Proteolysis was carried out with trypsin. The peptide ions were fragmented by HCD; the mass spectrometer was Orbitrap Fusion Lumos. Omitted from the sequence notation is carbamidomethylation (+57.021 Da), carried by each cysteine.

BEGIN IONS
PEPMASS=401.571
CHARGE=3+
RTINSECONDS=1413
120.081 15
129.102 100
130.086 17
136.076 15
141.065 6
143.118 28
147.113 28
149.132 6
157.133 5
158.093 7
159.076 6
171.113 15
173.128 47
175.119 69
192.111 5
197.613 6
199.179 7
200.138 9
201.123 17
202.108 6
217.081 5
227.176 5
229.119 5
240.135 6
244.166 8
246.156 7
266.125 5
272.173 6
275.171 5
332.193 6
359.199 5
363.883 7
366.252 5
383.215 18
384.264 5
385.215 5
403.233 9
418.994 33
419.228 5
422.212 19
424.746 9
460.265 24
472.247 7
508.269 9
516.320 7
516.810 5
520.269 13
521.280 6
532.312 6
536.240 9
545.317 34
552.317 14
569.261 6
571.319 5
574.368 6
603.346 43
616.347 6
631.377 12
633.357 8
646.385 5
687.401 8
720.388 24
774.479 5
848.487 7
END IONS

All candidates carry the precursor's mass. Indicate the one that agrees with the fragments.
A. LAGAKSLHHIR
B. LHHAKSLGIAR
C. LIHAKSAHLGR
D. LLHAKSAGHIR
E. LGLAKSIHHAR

LGLAKSIHHAR (E). Ion types: b and y; matched: 2 for A, 3 for B, 3 for C, 3 for D and 13 for E.

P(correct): 90%
Matched peaks: y1+ (175.119), y10++ (545.317), a2+ (143.118), y6+ (720.388), y8++ (460.265), y3+ (383.215), b2+ (171.113), y4+ (520.269), y7++ (424.746), y5+ (633.357), y1-NH3+ (158.093), y7+ (848.487), y10+++ (363.883), y2+ (246.156), y3++ (192.111), y9++ (516.810)